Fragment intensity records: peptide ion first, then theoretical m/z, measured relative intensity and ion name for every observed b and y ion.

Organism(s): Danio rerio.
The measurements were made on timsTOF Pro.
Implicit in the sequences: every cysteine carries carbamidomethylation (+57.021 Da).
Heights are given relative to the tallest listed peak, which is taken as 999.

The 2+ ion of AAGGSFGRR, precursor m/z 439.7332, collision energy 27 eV
257.124,616 [b4] / 331.220,252 [y2] / 344.156,252 [b5] / 388.242,444 [y3] / 535.310,999 [y4] / 622.342,212 [y5]
679.363,434 [y6] / 704.347,585 [b8] / 736.385,666 [y7] / 807.422,232 [y8]

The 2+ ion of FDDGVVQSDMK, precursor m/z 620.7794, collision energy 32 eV
263.103,626 [b2] / 378.130,386 [b3] / 393.180,226 [y3] / 435.151,320 [b4] / 480.212,839 [y4] / 534.219,413 [b5]
608.271,999 [y5] / 633.288,293 [b6] / 707.339,559 [y6] / 806.408,253 [y7] / 863.429,440 [y8] / 978.456,146 [y9]
1093.483,266 [y10]

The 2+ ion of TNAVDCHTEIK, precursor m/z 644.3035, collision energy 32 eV
216.098,999 [b2] / 260.197,918 [y2] / 287.135,133 [b3] / 386.203,510 [b4] / 490.287,785 [y4] / 501.230,469 [b5]
627.346,265 [y5] / 787.377,367 [y6] / 798.320,428 [b7] / 899.368,224 [b8] / 902.404,540 [y7] / 1001.472,387 [y8]
1028.410,92 [b9] / 1072.509,112 [y9] / 1141.494,92 [b10] / 1186.552,102 [y10]

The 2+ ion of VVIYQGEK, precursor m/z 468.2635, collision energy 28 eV
276.155,41 [y2] / 333.177,425 [y3] / 461.235,285 [y4] / 624.299,999 [y5] / 737.383,805 [y6] / 836.451,260 [y7]

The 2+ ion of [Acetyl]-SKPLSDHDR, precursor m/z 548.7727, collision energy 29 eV
258.145,146 [b2] / 290.146,172 [y2] / 355.198,351 [b3] / 427.205,979 [y3] / 468.282,569 [b4] / 542.232,298 [y4]
555.314,60 [b5] / 629.264,681 [y5] / 670.341,205 [b6] / 742.348,721 [y6] / 839.401,999 [y7] / 967.496,159 [y8]

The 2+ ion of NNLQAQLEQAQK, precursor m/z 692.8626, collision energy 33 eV
229.093,999 [b2] / 275.171,207 [y2] / 342.177,981 [b3] / 346.208,657 [y3] / 470.236,306 [b4] / 474.267,540 [y4]
541.273,369 [b5] / 603.310,477 [y5] / 669.331,288 [b6] / 716.394,207 [y6] / 844.452,576 [y7] / 915.489,459 [y8]
1043.548,405 [y9] / 1110.554,441 [b10] / 1156.632,180 [y10]

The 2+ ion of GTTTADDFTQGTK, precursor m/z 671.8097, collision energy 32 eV
305.182,695 [y3] / 361.172,579 [b4] / 433.241,709 [y4] / 534.288,536 [y5] / 681.357,362 [y6] / 796.384,999 [y7]
809.331,608 [b8] / 911.411,883 [y8] / 982.448,854 [y9] / 1083.495,203 [y10] / 1196.507,130 [b12]

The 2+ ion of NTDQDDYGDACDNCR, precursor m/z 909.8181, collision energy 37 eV
331.125,693 [b3] / 335.150,506 [y2] / 449.193,160 [y3] / 459.183,133 [b4] / 564.219,759 [y4] / 574.210,626 [b5]
689.237,546 [b6] / 724.250,320 [y5] / 795.287,693 [y6] / 852.301,999 [b7] / 909.322,280 [b8] / 910.314,133 [y7]
967.336,466 [y8] / 1024.349,173 [b9] / 1095.386,293 [b10] / 1360.453,266 [y11]

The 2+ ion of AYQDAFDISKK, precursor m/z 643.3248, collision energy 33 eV
275.208,198 [y2] / 362.240,428 [y3] / 363.166,325 [b3] / 475.324,301 [y4] / 478.193,380 [b4] / 549.230,238 [b5]
590.351,468 [y5] / 737.419,373 [y6] / 808.456,634 [y7] / 811.326,79 [b7] / 923.483,999 [y8] / 1011.442,95 [b9]
1051.542,285 [y9] / 1214.605,159 [y10]

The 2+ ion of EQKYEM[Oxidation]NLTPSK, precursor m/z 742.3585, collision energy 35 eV
234.145,369 [y2] / 258.108,583 [b2] / 331.198,999 [y3] / 386.203,725 [b3] / 432.245,595 [y4] / 545.329,809 [y5]
549.267,488 [b4] / 659.372,547 [y6] / 678.309,107 [b5] / 806.408,238 [y7] / 935.450,452 [y8] / 939.388,131 [b7]
1052.472,262 [b8] / 1098.514,416 [y9] / 1153.519,535 [b9] / 1226.609,357 [y10]

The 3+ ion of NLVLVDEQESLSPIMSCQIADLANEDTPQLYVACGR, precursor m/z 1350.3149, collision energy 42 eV
392.171,432 [y3] / 463.208,513 [y4] / 532.271,648 [y9++] / 539.355,243 [b5] / 562.277,580 [y5] / 725.340,419 [y6]
853.912,500 [y15++] / 911.425,756 [y16++] / 911.483,297 [b8] / 946.944,486 [y17++] / 1040.526,554 [b9] / 1063.535,378 [y9]
1191.047,351 [y21++] / 1240.642,149 [b11] / 1279.610,297 [y11] / 1327.674,621 [b12] / 1405.151,999 [y25++]

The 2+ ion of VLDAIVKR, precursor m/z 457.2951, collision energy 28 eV
328.187,599 [b3] / 402.282,666 [y3] / 515.366,333 [y4] / 586.404,999 [y5] / 701.430,639 [y6] / 814.515,506 [y7]

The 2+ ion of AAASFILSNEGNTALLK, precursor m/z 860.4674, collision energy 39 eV
214.119,624 [b3] / 260.197,833 [y2] / 301.151,666 [b4] / 373.281,278 [y3] / 444.318,666 [y4] / 448.219,999 [b5]
545.366,458 [y5] / 561.303,680 [b6] / 659.409,389 [y6] / 674.387,166 [b7] / 716.430,680 [y7] / 761.419,375 [b8]
845.473,458 [y8] / 959.516,291 [y9] / 1046.548,500 [y10] / 1159.632,139 [y11] / 1272.716,333 [y12]